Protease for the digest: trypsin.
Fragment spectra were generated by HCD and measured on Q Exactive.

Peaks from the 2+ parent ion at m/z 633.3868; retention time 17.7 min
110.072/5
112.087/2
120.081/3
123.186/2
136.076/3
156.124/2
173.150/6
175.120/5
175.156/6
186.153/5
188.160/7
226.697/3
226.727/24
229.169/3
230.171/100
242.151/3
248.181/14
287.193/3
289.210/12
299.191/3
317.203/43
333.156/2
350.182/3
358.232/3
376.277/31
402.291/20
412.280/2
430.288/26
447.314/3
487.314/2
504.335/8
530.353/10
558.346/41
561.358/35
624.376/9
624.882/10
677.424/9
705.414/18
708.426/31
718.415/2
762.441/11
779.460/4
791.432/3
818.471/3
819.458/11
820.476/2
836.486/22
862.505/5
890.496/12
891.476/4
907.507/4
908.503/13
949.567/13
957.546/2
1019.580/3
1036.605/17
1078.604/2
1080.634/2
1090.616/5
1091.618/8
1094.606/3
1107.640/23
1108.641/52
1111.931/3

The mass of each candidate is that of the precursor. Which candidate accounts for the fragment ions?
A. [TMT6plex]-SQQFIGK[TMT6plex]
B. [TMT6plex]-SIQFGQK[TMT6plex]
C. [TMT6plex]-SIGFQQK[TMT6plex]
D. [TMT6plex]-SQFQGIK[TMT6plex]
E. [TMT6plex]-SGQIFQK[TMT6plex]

Result: B, [TMT6plex]-SIQFGQK[TMT6plex].

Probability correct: 90%
Assigned peaks:
376.277 → y1 +K[TMT6plex]
504.335 → y2 +Q
561.358 → y3 +G
708.426 → y4 +F
836.486 → y5 +Q
949.567 → y6 +I
317.203 → b1 +[TMT6plex]-S
430.288 → b2 +I
558.346 → b3 +Q
705.414 → b4 +F
762.441 → b5 +G
890.496 → b6 +Q
487.314 → y2-NH3
819.458 → y5-NH3
412.280 → b2-H2O
289.210 → a1
402.291 → a2
530.353 → a3
677.424 → a4
862.505 → a6
624.376 → prec-H2O++
242.151 → int. IQ
333.156 → int. QFG
120.081 → Imm-F
230.171 → intact tag
624.882 → prec-H2O++ iso1